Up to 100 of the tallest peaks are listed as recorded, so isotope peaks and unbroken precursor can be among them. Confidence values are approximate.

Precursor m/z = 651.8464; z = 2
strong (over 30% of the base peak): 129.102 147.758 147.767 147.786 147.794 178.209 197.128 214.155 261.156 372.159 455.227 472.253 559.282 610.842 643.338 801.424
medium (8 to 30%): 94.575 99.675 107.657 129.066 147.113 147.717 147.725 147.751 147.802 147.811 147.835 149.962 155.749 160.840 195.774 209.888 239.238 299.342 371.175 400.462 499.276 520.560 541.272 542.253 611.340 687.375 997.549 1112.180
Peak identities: 147.11 = y1, 261.16 = y2, 472.25 = y4, 559.28 = y5, 687.38 = y6, 801.42 = y7, 129.10 = y1-H2O, 455.23 = y4-NH3, 541.27 = y5-H2O, 542.25 = y5-NH3, 997.55 = y9-CH4SO, 371.18 = b3-H2O, 372.16 = b3-NH3, 214.16 = a2, 643.34 = prec-NH3(2+)
Top candidate: QIM(ox)LNKSPNNK
Certainty: very high
Alternatives: nothing close
Formula: C54H95N17O18S
Precursor mass error: +1.6 ppm
Precursor neutral mass: 1301.678 Da

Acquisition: The material is from Borreliella burgdorferi. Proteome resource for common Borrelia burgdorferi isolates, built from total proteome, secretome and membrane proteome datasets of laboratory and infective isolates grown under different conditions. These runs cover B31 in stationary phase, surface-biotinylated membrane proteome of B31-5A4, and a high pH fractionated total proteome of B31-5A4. Recorded for this sample: run type: fraction series; strain: B31-5A4; extract: total proteome, high pH reversed-phase fractionation; fraction: fraction 2.